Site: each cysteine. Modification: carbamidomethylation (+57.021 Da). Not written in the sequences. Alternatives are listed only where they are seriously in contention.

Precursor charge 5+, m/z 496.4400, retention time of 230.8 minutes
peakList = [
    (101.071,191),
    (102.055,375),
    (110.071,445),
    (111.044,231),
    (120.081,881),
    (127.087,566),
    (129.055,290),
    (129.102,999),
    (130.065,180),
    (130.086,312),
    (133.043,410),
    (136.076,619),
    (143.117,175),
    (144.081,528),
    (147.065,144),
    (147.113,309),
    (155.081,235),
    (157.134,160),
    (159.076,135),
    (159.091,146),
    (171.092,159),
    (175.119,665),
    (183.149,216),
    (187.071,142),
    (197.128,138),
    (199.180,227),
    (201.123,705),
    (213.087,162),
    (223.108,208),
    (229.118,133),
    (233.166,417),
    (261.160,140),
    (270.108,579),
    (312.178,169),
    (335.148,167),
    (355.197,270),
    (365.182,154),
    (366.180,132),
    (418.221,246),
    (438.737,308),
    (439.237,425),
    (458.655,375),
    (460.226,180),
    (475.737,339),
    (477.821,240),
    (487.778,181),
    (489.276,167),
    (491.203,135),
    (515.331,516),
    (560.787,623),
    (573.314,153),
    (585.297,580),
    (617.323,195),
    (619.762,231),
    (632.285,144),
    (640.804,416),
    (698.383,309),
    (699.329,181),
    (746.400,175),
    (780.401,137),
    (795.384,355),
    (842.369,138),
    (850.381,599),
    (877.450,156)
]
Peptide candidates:
  GPDIGEVKDGTECGIDHICIHR - 90%
Formula: C102H164N32O36S2; Precursor mass error: +8.4 ppm; Intensity explained: 33%; Bonds covered: 11 of 21; Source protein: Disintegrin and metalloproteinase domain-containing protein 29 (ADAM29, Q9UKF5); Protein's organism: Homo sapiens; Measured neutral mass: 2477.164 Da; Order not shown by the fragments: G1-P2, G5-E12, G14-I15, C19-I20
Ion assignments: 175.119 is y(1), 560.787 is y(9) 2+, 585.297 is y(4), 270.108 is b(3), 127.087 is a(2), 110.071 is immonium H, 640.804 is y(10) 2+, 133.043 is immonium C(cam), 102.055 is immonium E, 475.737 is y(7) 2+, 698.383 is y(5), 418.221 is y(6) 2+, 155.081 is b(2), 699.329 is y(18) 3+, 312.178 is y(2), 365.182 is b(4)-H2O, 632.285 is y(10)-NH3 2+, 366.180 is int. IDH

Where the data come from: Biological source: Homo sapiens. Cleavage enzyme: trypsin. Frag. method: HCD.